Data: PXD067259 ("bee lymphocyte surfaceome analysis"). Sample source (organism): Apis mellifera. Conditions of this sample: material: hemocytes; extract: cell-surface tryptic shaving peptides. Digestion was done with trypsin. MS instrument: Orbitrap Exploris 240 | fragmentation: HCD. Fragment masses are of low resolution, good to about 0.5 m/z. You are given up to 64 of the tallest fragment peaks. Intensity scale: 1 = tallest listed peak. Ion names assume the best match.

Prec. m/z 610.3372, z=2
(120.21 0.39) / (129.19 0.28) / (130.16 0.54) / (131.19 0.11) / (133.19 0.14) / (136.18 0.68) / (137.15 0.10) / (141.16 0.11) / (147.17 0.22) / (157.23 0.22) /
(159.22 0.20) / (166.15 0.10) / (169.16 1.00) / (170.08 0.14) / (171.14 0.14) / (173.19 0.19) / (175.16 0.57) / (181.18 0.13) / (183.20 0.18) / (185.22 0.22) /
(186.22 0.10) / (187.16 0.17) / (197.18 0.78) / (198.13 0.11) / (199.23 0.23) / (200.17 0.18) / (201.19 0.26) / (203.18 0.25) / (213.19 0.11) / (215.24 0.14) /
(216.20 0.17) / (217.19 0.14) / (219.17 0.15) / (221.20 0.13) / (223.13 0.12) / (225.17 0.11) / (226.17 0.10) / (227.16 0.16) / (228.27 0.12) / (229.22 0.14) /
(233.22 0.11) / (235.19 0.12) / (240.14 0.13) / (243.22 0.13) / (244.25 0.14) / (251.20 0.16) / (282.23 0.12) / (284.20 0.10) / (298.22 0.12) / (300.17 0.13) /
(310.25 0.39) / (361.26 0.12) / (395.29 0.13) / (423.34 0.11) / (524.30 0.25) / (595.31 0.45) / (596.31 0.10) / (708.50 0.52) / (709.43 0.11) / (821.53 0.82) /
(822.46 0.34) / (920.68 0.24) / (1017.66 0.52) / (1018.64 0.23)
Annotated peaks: 361.26 y3 | 524.30 y4 | 595.31 y5 | 298.22 y5++ | 708.50 y6 | 821.53 y7 | 920.68 y8 | 1017.66 y9 | 203.18 b2 | 300.17 b3 | 157.23 y1-H2O | 185.22 b2-H2O | 282.23 b3-H2O | 175.16 y1 or a2 | 136.18 immonium Y | 596.31 y5 iso1 | 709.43 y6 iso1 | 822.46 y7 iso1 | 1018.64 y9 iso1
Match: TTPVLLAYGER
Match confidence: 99%
Runners-up: -
Formula: C55H90N14O17
Calculated monoisotopic mass: 1218.6608 Da
Matched intensity: 40%
Bond coverage: 7 of 10
Protein match: 26S proteasome non-ATPase regulatory subunit 2 (409475, A0A7M7RCJ6)
Termini: one end was not made by the enzyme